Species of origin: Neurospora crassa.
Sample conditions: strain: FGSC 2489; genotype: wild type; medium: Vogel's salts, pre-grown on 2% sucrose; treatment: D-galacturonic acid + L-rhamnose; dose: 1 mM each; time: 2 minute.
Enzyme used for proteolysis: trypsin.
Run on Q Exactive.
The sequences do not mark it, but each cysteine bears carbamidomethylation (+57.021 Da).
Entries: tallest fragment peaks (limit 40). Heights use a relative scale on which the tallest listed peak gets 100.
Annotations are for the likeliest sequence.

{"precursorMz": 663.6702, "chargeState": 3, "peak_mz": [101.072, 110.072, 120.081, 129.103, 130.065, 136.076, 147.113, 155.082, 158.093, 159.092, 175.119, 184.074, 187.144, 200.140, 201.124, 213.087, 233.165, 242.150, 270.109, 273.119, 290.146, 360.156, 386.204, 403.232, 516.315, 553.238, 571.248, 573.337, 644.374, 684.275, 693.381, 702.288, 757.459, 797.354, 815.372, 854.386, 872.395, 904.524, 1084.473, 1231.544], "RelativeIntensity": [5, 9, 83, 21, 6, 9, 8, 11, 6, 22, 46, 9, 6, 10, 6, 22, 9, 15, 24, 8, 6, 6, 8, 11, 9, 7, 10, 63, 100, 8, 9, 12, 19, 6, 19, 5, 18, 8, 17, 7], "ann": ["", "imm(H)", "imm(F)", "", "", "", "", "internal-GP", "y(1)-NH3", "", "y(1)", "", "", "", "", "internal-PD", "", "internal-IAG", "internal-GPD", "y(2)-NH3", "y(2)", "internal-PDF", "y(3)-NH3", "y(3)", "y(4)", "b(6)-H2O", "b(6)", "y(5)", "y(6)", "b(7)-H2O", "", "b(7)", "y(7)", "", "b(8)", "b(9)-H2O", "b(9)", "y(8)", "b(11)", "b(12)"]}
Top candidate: SSGTHTMLGPDFIAGLLDR picked at isotope +1 (prob. 90%)
PTMs: none
Monoisotopic mass: 1986.9833 Da
Share of listed intensity explained: 82%
Cleavages seen: 12 of 18
Residues the ladder does not order: S1-T6, P10-D11